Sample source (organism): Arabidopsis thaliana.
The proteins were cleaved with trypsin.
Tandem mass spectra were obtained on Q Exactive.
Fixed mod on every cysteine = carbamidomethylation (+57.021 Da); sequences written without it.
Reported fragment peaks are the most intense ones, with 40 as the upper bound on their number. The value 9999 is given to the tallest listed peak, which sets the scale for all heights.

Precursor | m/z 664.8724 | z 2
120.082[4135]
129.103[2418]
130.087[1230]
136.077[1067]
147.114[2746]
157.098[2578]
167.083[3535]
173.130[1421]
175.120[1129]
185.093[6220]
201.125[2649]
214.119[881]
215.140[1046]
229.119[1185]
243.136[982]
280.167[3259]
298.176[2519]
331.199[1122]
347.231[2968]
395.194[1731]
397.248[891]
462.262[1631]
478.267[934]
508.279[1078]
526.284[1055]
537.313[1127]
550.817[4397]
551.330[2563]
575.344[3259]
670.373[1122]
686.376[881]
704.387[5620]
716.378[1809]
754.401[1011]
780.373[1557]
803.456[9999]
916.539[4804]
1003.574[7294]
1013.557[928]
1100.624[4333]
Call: S[Formyl]IPSIVELDSLK (0.60); [Formyl]-SIPSIVELDSLK (0.30)
The site of the modification is ambiguous.
Precursor neutral mass: 1327.730 Da
Marked peaks (top candidate): 147.114 (y1 +K); 347.231 (y3 +SL); 462.262 (y4 +D); 575.344 (y5 +L); 704.387 (y6 +E); 803.456 (y7 +V); 916.539 (y8 +I); 1003.574 (y9 +S); 1100.624 (y10 +P); 550.817 (y10++); 229.119 (b2 +S[Formyl]I); 526.284 (b5 +PSI); 754.401 (b7 +VE); 129.103 (y1-H2O); 130.087 (y1-NH3); 686.376 (y6-H2O); 395.194 (b4-H2O); 508.279 (b5-H2O); 201.125 (a2); 298.176 (a3); 157.098 (int PS-CO); 167.083 (int PS-H2O); 185.093 (int PS); 215.140 (int EL-CO); 243.136 (int EL); 397.248 (int PSIV)